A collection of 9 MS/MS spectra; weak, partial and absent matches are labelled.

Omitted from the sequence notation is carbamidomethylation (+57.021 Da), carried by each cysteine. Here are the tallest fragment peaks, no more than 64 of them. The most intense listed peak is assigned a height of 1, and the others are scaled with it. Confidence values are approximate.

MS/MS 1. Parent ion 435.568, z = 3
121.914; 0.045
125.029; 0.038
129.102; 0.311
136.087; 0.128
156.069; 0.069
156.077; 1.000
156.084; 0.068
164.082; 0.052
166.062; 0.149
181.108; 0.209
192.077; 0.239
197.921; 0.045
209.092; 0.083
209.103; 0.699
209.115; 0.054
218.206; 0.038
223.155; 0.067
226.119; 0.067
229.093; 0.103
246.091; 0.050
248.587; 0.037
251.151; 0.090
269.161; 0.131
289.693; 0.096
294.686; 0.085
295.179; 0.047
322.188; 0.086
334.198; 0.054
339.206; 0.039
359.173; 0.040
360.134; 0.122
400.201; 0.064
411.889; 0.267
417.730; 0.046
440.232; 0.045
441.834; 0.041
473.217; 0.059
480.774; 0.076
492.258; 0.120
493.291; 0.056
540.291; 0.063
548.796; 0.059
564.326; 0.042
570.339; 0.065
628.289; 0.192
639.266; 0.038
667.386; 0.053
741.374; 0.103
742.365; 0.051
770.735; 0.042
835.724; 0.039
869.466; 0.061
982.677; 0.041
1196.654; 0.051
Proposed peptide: AHINKLNNMLH
Certainty: high
PTMs: none | Calculated monoisotopic mass: 1303.6819 Da | Backbone bonds with an ion: 9 of 10 | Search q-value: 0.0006 | Residues whose order the peaks leave open: none
Peaks accounted for:
121.914; 0.045 ?
125.029; 0.038 ?
129.102; 0.311 ?
136.087; 0.128 ?
156.069; 0.069 ?
156.077; 1.000 y1
156.084; 0.068 ?
164.082; 0.052 ?
166.062; 0.149 ?
181.108; 0.209 a2
192.077; 0.239 ?
197.921; 0.045 ?
209.092; 0.083 ?
209.103; 0.699 b2
209.115; 0.054 ?
218.206; 0.038 ?
223.155; 0.067 ?
226.119; 0.067 ?
229.093; 0.103 internal NN
246.091; 0.050 internal NM
248.587; 0.037 ?
251.151; 0.090 y2-H2O
269.161; 0.131 y2
289.693; 0.096 ?
294.686; 0.085 ?
295.179; 0.047 ?
322.188; 0.086 b3
334.198; 0.054 ?
339.206; 0.039 b6^2
359.173; 0.040 internal NML
360.134; 0.122 internal NNM
400.201; 0.064 y3
411.889; 0.267 y10^3
417.730; 0.046 ?
440.232; 0.045 ?
441.834; 0.041 ?
473.217; 0.059 internal LNNM
480.774; 0.076 ?
492.258; 0.120 y8^2
493.291; 0.056 internal HINK
540.291; 0.063 y9-NH3^2
548.796; 0.059 y9^2
564.326; 0.042 b5
570.339; 0.065 ?
628.289; 0.192 y5
639.266; 0.038 ?
667.386; 0.053 ?
741.374; 0.103 y6
742.365; 0.051 ?
770.735; 0.042 ?
835.724; 0.039 ?
869.466; 0.061 y7
982.677; 0.041 ?
1196.654; 0.051 ?

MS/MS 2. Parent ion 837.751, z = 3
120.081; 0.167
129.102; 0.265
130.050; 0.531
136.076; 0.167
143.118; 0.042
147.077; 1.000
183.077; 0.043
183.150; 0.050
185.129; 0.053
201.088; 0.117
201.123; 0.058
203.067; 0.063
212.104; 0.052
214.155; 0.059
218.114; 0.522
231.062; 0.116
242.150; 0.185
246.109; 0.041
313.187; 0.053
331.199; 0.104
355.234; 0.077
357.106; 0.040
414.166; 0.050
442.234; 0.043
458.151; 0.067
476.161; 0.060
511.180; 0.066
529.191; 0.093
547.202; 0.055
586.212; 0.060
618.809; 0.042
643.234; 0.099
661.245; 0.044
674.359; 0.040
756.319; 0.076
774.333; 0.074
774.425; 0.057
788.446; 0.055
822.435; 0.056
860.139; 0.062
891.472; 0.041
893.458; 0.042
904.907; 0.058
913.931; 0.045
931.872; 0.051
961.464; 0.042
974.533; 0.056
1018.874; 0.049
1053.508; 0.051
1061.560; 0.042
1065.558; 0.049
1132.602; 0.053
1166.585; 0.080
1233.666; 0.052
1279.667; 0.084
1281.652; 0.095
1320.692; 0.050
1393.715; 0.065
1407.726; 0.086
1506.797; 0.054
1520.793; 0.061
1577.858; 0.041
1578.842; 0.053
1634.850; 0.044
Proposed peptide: DDSGTAGGISSTSASVNRYILQLAQ
Certainty: fairly high
PTMs: none | Calculated monoisotopic mass: 2510.2249 Da | Backbone bonds with an ion: 8 of 24 | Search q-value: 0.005 | Residues whose order the peaks leave open: S3-T5, S10-Q22
Peaks accounted for:
120.081; 0.167 ?
129.102; 0.265 ?
130.050; 0.531 y1-NH3
136.076; 0.167 Imm-Y
143.118; 0.042 ?
147.077; 1.000 y1
183.077; 0.043 ?
183.150; 0.050 ?
185.129; 0.053 internal LA
201.088; 0.117 y2-NH3
201.123; 0.058 internal IS
203.067; 0.063 a2
212.104; 0.052 ?
214.155; 0.059 internal LQ-CO
218.114; 0.522 y2
231.062; 0.116 b2
242.150; 0.185 internal LQ
246.109; 0.041 internal SGT
313.187; 0.053 y3-H2O
331.199; 0.104 y3
355.234; 0.077 internal ILQ
357.106; 0.040 b4-H2O
414.166; 0.050 ?
442.234; 0.043 y4-NH3
458.151; 0.067 b5-H2O
476.161; 0.060 b5
511.180; 0.066 ?
529.191; 0.093 b6-H2O
547.202; 0.055 b6
586.212; 0.060 b7-H2O
618.809; 0.042 ?
643.234; 0.099 b8-H2O
661.245; 0.044 b8
674.359; 0.040 ?
756.319; 0.076 b9-H2O
774.333; 0.074 b9
774.425; 0.057 ?
788.446; 0.055 ?
822.435; 0.056 ?
860.139; 0.062 ?
891.472; 0.041 ?
893.458; 0.042 ?
904.907; 0.058 b19-H2O^2
913.931; 0.045 ?
931.872; 0.051 ?
961.464; 0.042 ?
974.533; 0.056 ?
1018.874; 0.049 ?
1053.508; 0.051 ?
1061.560; 0.042 ?
1065.558; 0.049 ?
1132.602; 0.053 ?
1166.585; 0.080 ?
1233.666; 0.052 ?
1279.667; 0.084 ?
1281.652; 0.095 ?
1320.692; 0.050 ?
1393.715; 0.065 ?
1407.726; 0.086 ?
1506.797; 0.054 ?
1520.793; 0.061 ?
1577.858; 0.041 ?
1578.842; 0.053 ?
1634.850; 0.044 ?

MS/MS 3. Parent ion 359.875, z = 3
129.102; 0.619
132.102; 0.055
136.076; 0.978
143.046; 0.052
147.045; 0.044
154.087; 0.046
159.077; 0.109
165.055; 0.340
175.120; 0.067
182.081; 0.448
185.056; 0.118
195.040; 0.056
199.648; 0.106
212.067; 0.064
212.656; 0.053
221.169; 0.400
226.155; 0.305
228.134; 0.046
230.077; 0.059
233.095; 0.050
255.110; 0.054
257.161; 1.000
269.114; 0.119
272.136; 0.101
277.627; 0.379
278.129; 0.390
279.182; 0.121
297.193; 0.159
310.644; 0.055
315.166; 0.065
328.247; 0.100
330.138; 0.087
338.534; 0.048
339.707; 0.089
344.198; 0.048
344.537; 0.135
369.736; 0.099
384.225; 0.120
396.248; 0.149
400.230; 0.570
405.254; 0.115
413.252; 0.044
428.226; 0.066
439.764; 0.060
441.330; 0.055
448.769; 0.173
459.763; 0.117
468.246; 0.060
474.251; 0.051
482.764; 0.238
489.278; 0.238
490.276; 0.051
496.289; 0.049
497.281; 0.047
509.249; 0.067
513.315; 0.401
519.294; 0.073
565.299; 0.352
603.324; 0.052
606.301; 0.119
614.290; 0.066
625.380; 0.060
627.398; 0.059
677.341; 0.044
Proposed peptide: LKRDPKASY
Certainty: high
PTMs: none | Calculated monoisotopic mass: 1076.5978 Da | Backbone bonds with an ion: 7 of 8 | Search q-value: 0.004 | Residues whose order the peaks leave open: K2-R3
Peaks accounted for:
129.102; 0.619 ?
132.102; 0.055 ?
136.076; 0.978 Imm-Y
143.046; 0.052 ?
147.045; 0.044 ?
154.087; 0.046 ?
159.077; 0.109 internal AS
165.055; 0.340 ?
175.120; 0.067 ?
182.081; 0.448 y1
185.056; 0.118 ?
195.040; 0.056 ?
199.648; 0.106 b3^2
212.067; 0.064 ?
212.656; 0.053 ?
221.169; 0.400 ?
226.155; 0.305 internal PK
228.134; 0.046 ?
230.077; 0.059 ?
233.095; 0.050 ?
255.110; 0.054 ?
257.161; 1.000 b4^2
269.114; 0.119 y2
272.136; 0.101 internal RD
277.627; 0.379 ?
278.129; 0.390 ?
279.182; 0.121 ?
297.193; 0.159 internal PKA
310.644; 0.055 ?
315.166; 0.065 ?
328.247; 0.100 ?
330.138; 0.087 ?
338.534; 0.048 ?
339.707; 0.089 ?
344.198; 0.048 ?
344.537; 0.135 ?
369.736; 0.099 b6^2
384.225; 0.120 internal PKAS
396.248; 0.149 b7-H2O^2
400.230; 0.570 internal KRD
405.254; 0.115 b7^2
413.252; 0.044 ?
428.226; 0.066 ?
439.764; 0.060 b8-H2O^2
441.330; 0.055 ?
448.769; 0.173 b8^2
459.763; 0.117 ?
468.246; 0.060 y4
474.251; 0.051 y8-NH3^2
482.764; 0.238 y8^2
489.278; 0.238 ?
490.276; 0.051 ?
496.289; 0.049 b4-NH3
497.281; 0.047 internal KRDP
509.249; 0.067 ?
513.315; 0.401 b4
519.294; 0.073 ?
565.299; 0.352 y5
603.324; 0.052 ?
606.301; 0.119 ?
614.290; 0.066 ?
625.380; 0.060 ?
627.398; 0.059 ?
677.341; 0.044 ?

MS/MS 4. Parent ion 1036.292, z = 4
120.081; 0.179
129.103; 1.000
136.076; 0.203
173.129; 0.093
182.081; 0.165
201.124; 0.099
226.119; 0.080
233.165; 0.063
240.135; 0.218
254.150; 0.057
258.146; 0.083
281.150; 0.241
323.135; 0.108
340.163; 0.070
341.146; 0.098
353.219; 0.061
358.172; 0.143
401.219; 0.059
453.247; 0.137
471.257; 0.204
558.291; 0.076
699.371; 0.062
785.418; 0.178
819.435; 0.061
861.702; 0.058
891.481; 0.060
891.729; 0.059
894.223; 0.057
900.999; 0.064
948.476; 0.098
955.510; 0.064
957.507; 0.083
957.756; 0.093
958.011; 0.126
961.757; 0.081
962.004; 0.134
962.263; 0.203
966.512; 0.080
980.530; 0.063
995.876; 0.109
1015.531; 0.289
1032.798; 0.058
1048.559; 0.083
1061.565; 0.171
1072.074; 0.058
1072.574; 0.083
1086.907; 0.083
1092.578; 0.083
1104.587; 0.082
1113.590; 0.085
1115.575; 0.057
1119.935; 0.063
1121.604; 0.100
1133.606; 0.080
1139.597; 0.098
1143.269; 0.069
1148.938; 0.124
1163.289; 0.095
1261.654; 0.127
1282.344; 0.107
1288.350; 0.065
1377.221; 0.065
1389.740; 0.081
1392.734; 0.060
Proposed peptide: DNKLSQVYIAEKPLSIDDIVKEGSNKVGTN(+0.98)SVFLGTVY
Certainty: low
Other candidates: DNKLSQVYIAEKPLSIDDIVKEGSN(+0.98)KVGTNSVFLGTVY (low)
Positional isomers that this scan does not fully resolve.
Peaks accounted for under the best match:
120.081; 0.179 Imm-F
129.103; 1.000 ?
136.076; 0.203 Imm-Y
173.129; 0.093 internal LS-CO
182.081; 0.165 y1
201.124; 0.099 internal LS
226.119; 0.080 ?
233.165; 0.063 ?
240.135; 0.218 internal EK-H2O
254.150; 0.057 ?
258.146; 0.083 internal EK
281.150; 0.241 y2
323.135; 0.108 ?
340.163; 0.070 b3-H2O
341.146; 0.098 b3-NH3
353.219; 0.061 ?
358.172; 0.143 b3
401.219; 0.059 ?
453.247; 0.137 b4-H2O
471.257; 0.204 b4
558.291; 0.076 b5
699.371; 0.062 y6
785.418; 0.178 b7
819.435; 0.061 y23^3
861.702; 0.058 ?
891.481; 0.060 b16-H2O^2
891.729; 0.059 ?
894.223; 0.057 ?
900.999; 0.064 ?
948.476; 0.098 b8
955.510; 0.064 ?
957.507; 0.083 ?
957.756; 0.093 ?
958.011; 0.126 b17^2
961.757; 0.081 ?
962.004; 0.134 ?
962.263; 0.203 ?
966.512; 0.080 ?
980.530; 0.063 ?
995.876; 0.109 ?
1015.531; 0.289 b18^2
1032.798; 0.058 ?
1048.559; 0.083 y20-NH3^2
1061.565; 0.171 b9
1072.074; 0.058 b19^2
1072.574; 0.083 b19^2 13C
1086.907; 0.083 ?
1092.578; 0.083 ?
1104.587; 0.082 ?
1113.590; 0.085 ?
1115.575; 0.057 b31^3
1119.935; 0.063 y31^3
1121.604; 0.100 b20^2
1133.606; 0.080 ?
1139.597; 0.098 ?
1143.269; 0.069 ?
1148.938; 0.124 ?
1163.289; 0.095 ?
1261.654; 0.127 b11
1282.344; 0.107 ?
1288.350; 0.065 ?
1377.221; 0.065 y26^2
1389.740; 0.081 b12
1392.734; 0.060 ?

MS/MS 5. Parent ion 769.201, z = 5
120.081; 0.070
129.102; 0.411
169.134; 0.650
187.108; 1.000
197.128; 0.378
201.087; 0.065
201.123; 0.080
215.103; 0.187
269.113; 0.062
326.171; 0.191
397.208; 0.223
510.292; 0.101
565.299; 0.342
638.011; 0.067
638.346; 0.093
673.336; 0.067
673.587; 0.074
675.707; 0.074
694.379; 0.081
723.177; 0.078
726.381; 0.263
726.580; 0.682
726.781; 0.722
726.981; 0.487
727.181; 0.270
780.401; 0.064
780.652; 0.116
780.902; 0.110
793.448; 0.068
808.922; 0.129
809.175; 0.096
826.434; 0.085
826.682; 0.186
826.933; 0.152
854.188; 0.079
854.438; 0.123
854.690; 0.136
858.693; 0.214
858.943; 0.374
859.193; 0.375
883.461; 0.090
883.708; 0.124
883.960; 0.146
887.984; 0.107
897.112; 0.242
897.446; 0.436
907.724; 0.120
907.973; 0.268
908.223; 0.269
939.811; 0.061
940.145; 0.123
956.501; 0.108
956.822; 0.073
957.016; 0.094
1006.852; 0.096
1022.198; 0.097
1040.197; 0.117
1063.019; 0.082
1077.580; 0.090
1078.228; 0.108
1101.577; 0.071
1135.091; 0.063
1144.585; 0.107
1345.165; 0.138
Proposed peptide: DVPVEALTTVKPYCN(+0.98)EIHAQAQLWLKRDPKASY
Certainty: medium
Other candidates: DVPVEALTTVKPYCNEIHAQAQLWLKRDPKASY via the M+1 peak (very low)
The extra dalton could be deamidation or an isotope peak.
Peaks accounted for under the best match:
120.081; 0.070 ?
129.102; 0.411 ?
169.134; 0.650 ?
187.108; 1.000 a2
197.128; 0.378 ?
201.087; 0.065 ?
201.123; 0.080 ?
215.103; 0.187 b2
269.113; 0.062 y2
326.171; 0.191 internal PVE
397.208; 0.223 internal PVEA
510.292; 0.101 internal PVEAL
565.299; 0.342 y5
638.011; 0.067 y16^3
638.346; 0.093 y16^3 13C
673.336; 0.067 ?
673.587; 0.074 ?
675.707; 0.074 y17^3
694.379; 0.081 ?
723.177; 0.078 ?
726.381; 0.263 y31^5
726.580; 0.682 y31^5 13C
726.781; 0.722 y31^5 13C2
726.981; 0.487 y31^5 13C3
727.181; 0.270 ?
780.401; 0.064 ?
780.652; 0.116 ?
780.902; 0.110 ?
793.448; 0.068 ?
808.922; 0.129 ?
809.175; 0.096 ?
826.434; 0.085 ?
826.682; 0.186 ?
826.933; 0.152 ?
854.188; 0.079 ?
854.438; 0.123 ?
854.690; 0.136 ?
858.693; 0.214 ?
858.943; 0.374 ?
859.193; 0.375 ?
883.461; 0.090 ?
883.708; 0.124 ?
883.960; 0.146 ?
887.984; 0.107 y15^2
897.112; 0.242 y22^3
897.446; 0.436 y22^3 13C
907.724; 0.120 ?
907.973; 0.268 ?
908.223; 0.269 ?
939.811; 0.061 y23^3
940.145; 0.123 y23^3 13C
956.501; 0.108 ?
956.822; 0.073 ?
957.016; 0.094 ?
1006.852; 0.096 ?
1022.198; 0.097 ?
1040.197; 0.117 y26^3
1063.019; 0.082 ?
1077.580; 0.090 y18^2
1078.228; 0.108 ?
1101.577; 0.071 y28^3
1135.091; 0.063 y19^2
1144.585; 0.107 y29^3
1345.165; 0.138 y22^2

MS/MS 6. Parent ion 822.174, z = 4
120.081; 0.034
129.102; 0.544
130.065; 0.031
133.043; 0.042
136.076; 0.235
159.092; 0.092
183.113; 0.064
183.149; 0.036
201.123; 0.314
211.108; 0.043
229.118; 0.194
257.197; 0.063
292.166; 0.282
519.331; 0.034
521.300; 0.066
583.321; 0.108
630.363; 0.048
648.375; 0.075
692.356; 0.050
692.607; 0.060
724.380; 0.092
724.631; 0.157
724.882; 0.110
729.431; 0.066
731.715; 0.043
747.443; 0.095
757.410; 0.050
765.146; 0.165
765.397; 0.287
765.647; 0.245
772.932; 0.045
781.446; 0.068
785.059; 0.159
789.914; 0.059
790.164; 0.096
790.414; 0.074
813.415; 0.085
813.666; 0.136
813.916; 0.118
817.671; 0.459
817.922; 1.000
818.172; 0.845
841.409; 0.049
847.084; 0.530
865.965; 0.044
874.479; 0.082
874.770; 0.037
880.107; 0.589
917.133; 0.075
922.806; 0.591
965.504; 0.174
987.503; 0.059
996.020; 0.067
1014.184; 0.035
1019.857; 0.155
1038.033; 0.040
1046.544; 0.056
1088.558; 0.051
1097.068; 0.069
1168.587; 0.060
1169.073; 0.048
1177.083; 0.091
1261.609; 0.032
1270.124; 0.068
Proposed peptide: EVYKKVWCTTNEGEPMRIVYRMRGLLG
Certainty: fairly high
PTMs: only the fixed ones | Calculated monoisotopic mass: 3284.6621 Da | Backbone bonds with an ion: 12 of 26 | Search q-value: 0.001 | Residues whose order the peaks leave open: N11-E12, G13-E14, P15-G27
Peaks accounted for:
120.081; 0.034 ?
129.102; 0.544 ?
130.065; 0.031 ?
133.043; 0.042 Imm-C(cam)
136.076; 0.235 Imm-Y
159.092; 0.092 Imm-W
183.113; 0.064 ?
183.149; 0.036 ?
201.123; 0.314 a2
211.108; 0.043 b2-H2O
229.118; 0.194 b2
257.197; 0.063 internal KK
292.166; 0.282 internal YK
519.331; 0.034 internal VYKK
521.300; 0.066 y13^3
583.321; 0.108 y15^3
630.363; 0.048 b5-H2O
648.375; 0.075 b5
692.356; 0.050 ?
692.607; 0.060 ?
724.380; 0.092 y24^4
724.631; 0.157 y24^4 13C
724.882; 0.110 y24^4 13C2
729.431; 0.066 b6-H2O
731.715; 0.043 y19^3
747.443; 0.095 b6
757.410; 0.050 ?
765.146; 0.165 y25^4
765.397; 0.287 y25^4 13C
765.647; 0.245 y25^4 13C2
772.932; 0.045 y13-NH3^2
781.446; 0.068 y13^2
785.059; 0.159 y20^3
789.914; 0.059 y26^4
790.164; 0.096 y26^4 13C
790.414; 0.074 y26^4 13C2
813.415; 0.085 ?
813.666; 0.136 ?
813.916; 0.118 ?
817.671; 0.459 prec-H2O^4
817.922; 1.000 prec-NH3^4
818.172; 0.845 prec-NH3^4 13C
841.409; 0.049 ?
847.084; 0.530 y21^3
865.965; 0.044 y15-NH3^2
874.479; 0.082 y15^2
874.770; 0.037 ?
880.107; 0.589 y22^3
917.133; 0.075 ?
922.806; 0.591 y23^3
965.504; 0.174 y24^3
987.503; 0.059 y17-NH3^2
996.020; 0.067 y17^2
1014.184; 0.035 ?
1019.857; 0.155 y25^3
1038.033; 0.040 y18-NH3^2
1046.544; 0.056 y18^2
1088.558; 0.051 y19-NH3^2
1097.068; 0.069 y19^2
1168.587; 0.060 ?
1169.073; 0.048 ?
1177.083; 0.091 y20^2
1261.609; 0.032 y21-NH3^2
1270.124; 0.068 y21^2

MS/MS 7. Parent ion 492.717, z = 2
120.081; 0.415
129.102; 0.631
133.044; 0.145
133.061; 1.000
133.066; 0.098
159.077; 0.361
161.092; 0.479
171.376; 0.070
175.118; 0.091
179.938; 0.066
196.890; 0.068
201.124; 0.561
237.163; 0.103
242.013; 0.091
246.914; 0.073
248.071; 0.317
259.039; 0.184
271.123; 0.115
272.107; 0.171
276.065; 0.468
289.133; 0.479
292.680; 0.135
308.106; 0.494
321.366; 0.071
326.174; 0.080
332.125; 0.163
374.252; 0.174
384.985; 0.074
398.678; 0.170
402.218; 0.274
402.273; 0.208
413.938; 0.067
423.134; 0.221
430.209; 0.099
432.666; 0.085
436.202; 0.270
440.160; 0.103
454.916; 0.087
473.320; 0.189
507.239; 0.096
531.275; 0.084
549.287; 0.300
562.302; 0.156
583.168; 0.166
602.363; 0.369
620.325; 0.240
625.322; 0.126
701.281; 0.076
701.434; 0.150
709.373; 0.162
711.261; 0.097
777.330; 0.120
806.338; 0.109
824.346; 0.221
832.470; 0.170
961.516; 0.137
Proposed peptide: DCFCKIAA
Certainty: high
PTMs: only the fixed ones | Calculated monoisotopic mass: 983.4205 Da | Backbone bonds with an ion: 5 of 7 | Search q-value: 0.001 | Residues whose order the peaks leave open: D1-C2
Peaks accounted for:
120.081; 0.415 Imm-F
129.102; 0.631 ?
133.044; 0.145 Imm-C(cam)
133.061; 1.000 ?
133.066; 0.098 ?
159.077; 0.361 ?
161.092; 0.479 y2
171.376; 0.070 ?
175.118; 0.091 ?
179.938; 0.066 ?
196.890; 0.068 ?
201.124; 0.561 ?
237.163; 0.103 ?
242.013; 0.091 ?
246.914; 0.073 ?
248.071; 0.317 a2
259.039; 0.184 ?
271.123; 0.115 ?
272.107; 0.171 ?
276.065; 0.468 b2
289.133; 0.479 ?
292.680; 0.135 ?
308.106; 0.494 ?
321.366; 0.071 ?
326.174; 0.080 ?
332.125; 0.163 ?
374.252; 0.174 ?
384.985; 0.074 ?
398.678; 0.170 ?
402.218; 0.274 internal CKI
402.273; 0.208 y4
413.938; 0.067 ?
423.134; 0.221 b3
430.209; 0.099 ?
432.666; 0.085 ?
436.202; 0.270 internal FCK
440.160; 0.103 ?
454.916; 0.087 ?
473.320; 0.189 ?
507.239; 0.096 ?
531.275; 0.084 ?
549.287; 0.300 internal FCKI
562.302; 0.156 y5
583.168; 0.166 b4
602.363; 0.369 ?
620.325; 0.240 ?
625.322; 0.126 ?
701.281; 0.076 ?
701.434; 0.150 ?
709.373; 0.162 y6
711.261; 0.097 b5
777.330; 0.120 ?
806.338; 0.109 b6-H2O
824.346; 0.221 b6
832.470; 0.170 ?
961.516; 0.137 ?

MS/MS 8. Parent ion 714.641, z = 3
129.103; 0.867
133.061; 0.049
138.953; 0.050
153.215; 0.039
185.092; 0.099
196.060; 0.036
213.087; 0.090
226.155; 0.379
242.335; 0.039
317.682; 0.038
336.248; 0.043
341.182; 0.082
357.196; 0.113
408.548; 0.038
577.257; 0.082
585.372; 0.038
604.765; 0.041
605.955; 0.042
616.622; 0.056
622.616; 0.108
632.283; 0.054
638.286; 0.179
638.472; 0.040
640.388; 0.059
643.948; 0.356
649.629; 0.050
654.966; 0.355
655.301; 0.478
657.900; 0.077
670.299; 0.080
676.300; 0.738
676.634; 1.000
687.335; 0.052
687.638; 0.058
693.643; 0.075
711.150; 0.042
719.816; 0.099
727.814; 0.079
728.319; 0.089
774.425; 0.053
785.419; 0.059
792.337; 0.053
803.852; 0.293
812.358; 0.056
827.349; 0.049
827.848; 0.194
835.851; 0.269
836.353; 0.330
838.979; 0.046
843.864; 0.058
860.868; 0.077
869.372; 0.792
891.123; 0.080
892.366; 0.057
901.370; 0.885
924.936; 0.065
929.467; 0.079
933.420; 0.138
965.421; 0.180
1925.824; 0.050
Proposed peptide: DPKMSETERQSM(+15.99)ESERAD
Certainty: fairly high
PTMs: oxidation on M12 | Calculated monoisotopic mass: 2140.9001 Da | Backbone bonds with an ion: 7 of 17 | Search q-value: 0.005 | Residues whose order the peaks leave open: T7-E13, S14-D18
Peaks accounted for:
129.103; 0.867 ?
133.061; 0.049 ?
138.953; 0.050 ?
153.215; 0.039 ?
185.092; 0.099 a2
196.060; 0.036 ?
213.087; 0.090 b2
226.155; 0.379 ?
242.335; 0.039 ?
317.682; 0.038 ?
336.248; 0.043 ?
341.182; 0.082 b3
357.196; 0.113 ?
408.548; 0.038 ?
577.257; 0.082 y5
585.372; 0.038 ?
604.765; 0.041 ?
605.955; 0.042 ?
616.622; 0.056 ?
622.616; 0.108 ?
632.283; 0.054 ?
638.286; 0.179 ?
638.472; 0.040 ?
640.388; 0.059 ?
643.948; 0.356 y16^3
649.629; 0.050 ?
654.966; 0.355 ?
655.301; 0.478 ?
657.900; 0.077 ?
670.299; 0.080 ?
676.300; 0.738 y17^3
676.634; 1.000 y17^3 13C
687.335; 0.052 ?
687.638; 0.058 ?
693.643; 0.075 ?
711.150; 0.042 ?
719.816; 0.099 ?
727.814; 0.079 y12^2
728.319; 0.089 y12^2 13C
774.425; 0.053 ?
785.419; 0.059 ?
792.337; 0.053 y13^2
803.852; 0.293 y14-CH4SO^2
812.358; 0.056 ?
827.349; 0.049 ?
827.848; 0.194 ?
835.851; 0.269 y14^2
836.353; 0.330 y14^2 13C
838.979; 0.046 ?
843.864; 0.058 ?
860.868; 0.077 ?
869.372; 0.792 y15-CH4SO^2
891.123; 0.080 ?
892.366; 0.057 y15-H2O^2
901.370; 0.885 y15^2
924.936; 0.065 ?
929.467; 0.079 ?
933.420; 0.138 y16-CH4SO^2
965.421; 0.180 y16^2
1925.824; 0.050 ?

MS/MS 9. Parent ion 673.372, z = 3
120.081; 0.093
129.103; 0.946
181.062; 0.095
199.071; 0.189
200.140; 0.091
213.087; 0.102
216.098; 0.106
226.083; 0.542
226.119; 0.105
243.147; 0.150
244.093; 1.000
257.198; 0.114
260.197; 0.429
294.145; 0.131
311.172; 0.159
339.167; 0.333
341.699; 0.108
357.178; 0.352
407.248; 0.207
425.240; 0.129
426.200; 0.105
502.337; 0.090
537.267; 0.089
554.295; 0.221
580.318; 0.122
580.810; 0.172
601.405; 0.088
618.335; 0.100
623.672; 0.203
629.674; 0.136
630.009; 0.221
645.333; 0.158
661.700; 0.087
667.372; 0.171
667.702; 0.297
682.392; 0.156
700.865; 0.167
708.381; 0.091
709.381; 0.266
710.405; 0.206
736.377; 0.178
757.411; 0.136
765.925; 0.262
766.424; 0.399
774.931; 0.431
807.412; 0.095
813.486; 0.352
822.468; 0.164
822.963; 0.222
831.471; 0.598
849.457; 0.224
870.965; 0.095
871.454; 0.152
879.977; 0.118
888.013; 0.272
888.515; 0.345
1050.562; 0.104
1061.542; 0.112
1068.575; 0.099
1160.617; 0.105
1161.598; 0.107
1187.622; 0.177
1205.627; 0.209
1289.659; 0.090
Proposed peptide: ENLLEALREHPDVNKKI
Certainty: high
PTMs: none | Calculated monoisotopic mass: 2017.0956 Da | Backbone bonds with an ion: 9 of 16 | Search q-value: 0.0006 | Residues whose order the peaks leave open: E1-N2, A6-E9, P11-D12, N14-K15, K16-I17
Peaks accounted for:
120.081; 0.093 ?
129.103; 0.946 ?
181.062; 0.095 ?
199.071; 0.189 ?
200.140; 0.091 ?
213.087; 0.102 internal PD
216.098; 0.106 a2
226.083; 0.542 b2-H2O
226.119; 0.105 ?
243.147; 0.150 internal NK
244.093; 1.000 b2
257.198; 0.114 internal KK
260.197; 0.429 y2
294.145; 0.131 ?
311.172; 0.159 ?
339.167; 0.333 b3-H2O
341.699; 0.108 ?
357.178; 0.352 b3
407.248; 0.207 y7^2
425.240; 0.129 ?
426.200; 0.105 internal PDVN
502.337; 0.090 y4
537.267; 0.089 ?
554.295; 0.221 internal PDVNK
580.318; 0.122 ?
580.810; 0.172 ?
601.405; 0.088 y5
618.335; 0.100 ?
623.672; 0.203 ?
629.674; 0.136 ?
630.009; 0.221 ?
645.333; 0.158 ?
661.700; 0.087 ?
667.372; 0.171 prec-H2O^3
667.702; 0.297 prec-NH3^3
682.392; 0.156 internal PDVNKK
700.865; 0.167 ?
708.381; 0.091 ?
709.381; 0.266 ?
710.405; 0.206 y12^2
736.377; 0.178 ?
757.411; 0.136 ?
765.925; 0.262 y13-H2O^2
766.424; 0.399 y13-NH3^2
774.931; 0.431 y13^2
807.412; 0.095 ?
813.486; 0.352 y7
822.468; 0.164 y14-H2O^2
822.963; 0.222 y14-NH3^2
831.471; 0.598 y14^2
849.457; 0.224 ?
870.965; 0.095 b15-H2O^2
871.454; 0.152 b15-NH3^2
879.977; 0.118 ?
888.013; 0.272 y15^2
888.515; 0.345 y15^2 13C
1050.562; 0.104 b9-H2O
1061.542; 0.112 ?
1068.575; 0.099 b9
1160.617; 0.105 ?
1161.598; 0.107 ?
1187.622; 0.177 b10-H2O
1205.627; 0.209 b10
1289.659; 0.090 ?

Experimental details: Proteins were digested with Asp-N. Mass spectrometer: Orbitrap Exploris 480. Fragmentation method: HCD.